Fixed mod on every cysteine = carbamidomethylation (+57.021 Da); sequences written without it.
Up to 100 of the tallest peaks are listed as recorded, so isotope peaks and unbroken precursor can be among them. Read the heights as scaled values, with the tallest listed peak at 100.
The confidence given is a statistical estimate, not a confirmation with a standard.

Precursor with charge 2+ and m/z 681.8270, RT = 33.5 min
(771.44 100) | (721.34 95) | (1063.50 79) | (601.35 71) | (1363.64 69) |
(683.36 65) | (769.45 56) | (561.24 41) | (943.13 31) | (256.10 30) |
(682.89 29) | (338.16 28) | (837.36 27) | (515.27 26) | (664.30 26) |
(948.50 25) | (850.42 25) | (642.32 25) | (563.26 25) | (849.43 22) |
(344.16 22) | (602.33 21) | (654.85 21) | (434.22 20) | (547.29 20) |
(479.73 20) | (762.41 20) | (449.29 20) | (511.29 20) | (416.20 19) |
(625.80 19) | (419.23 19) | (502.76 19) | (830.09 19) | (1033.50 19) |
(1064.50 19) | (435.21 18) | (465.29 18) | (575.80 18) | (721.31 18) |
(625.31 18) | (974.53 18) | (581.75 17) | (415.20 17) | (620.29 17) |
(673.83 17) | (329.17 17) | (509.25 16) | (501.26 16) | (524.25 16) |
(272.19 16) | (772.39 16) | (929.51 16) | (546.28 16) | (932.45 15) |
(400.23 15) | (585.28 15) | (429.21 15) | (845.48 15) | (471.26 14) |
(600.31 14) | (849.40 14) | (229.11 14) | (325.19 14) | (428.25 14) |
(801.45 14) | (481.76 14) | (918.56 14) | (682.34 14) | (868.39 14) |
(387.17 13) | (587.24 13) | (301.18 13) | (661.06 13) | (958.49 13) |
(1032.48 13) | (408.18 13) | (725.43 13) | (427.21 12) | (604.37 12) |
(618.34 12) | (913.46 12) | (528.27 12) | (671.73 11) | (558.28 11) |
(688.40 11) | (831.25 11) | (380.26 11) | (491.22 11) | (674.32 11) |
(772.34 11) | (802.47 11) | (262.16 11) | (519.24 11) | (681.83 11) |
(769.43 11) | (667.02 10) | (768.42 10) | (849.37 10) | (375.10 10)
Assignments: 415.20 = b3, 416.20 = y7-H2O²⁺, 434.22 = y3, 563.26 = y4, 620.29 = y5, 625.31 = b5-NH3, 642.32 = b5, 681.83 = precursor²⁺, 721.34 = y6, 849.40 = y7, 1063.50 = y9, 1064.50 = y9+i
Putative peptide: LWDVQTGECVR
How sure: 0.99
Molecular formula: C58H91N17O19S; Monoisotopic mass: 1361.6398 Da; Error: -0.2 ppm; Cleavages seen: 7 of 10; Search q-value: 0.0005; Residues whose order the peaks leave open: L1-W2, C9-R11

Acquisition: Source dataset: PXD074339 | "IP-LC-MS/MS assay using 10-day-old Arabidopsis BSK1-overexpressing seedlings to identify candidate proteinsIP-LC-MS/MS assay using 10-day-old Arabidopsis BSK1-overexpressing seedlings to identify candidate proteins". Sample species: Arabidopsis thaliana. Sample details: material: seedlings; time: 10 days; extract: anti-GFP immunoprecipitation. The protein sample was treated with trypsin for digestion. The instrument in this experiment was timsTOF Pro; ions were fragmented by CID.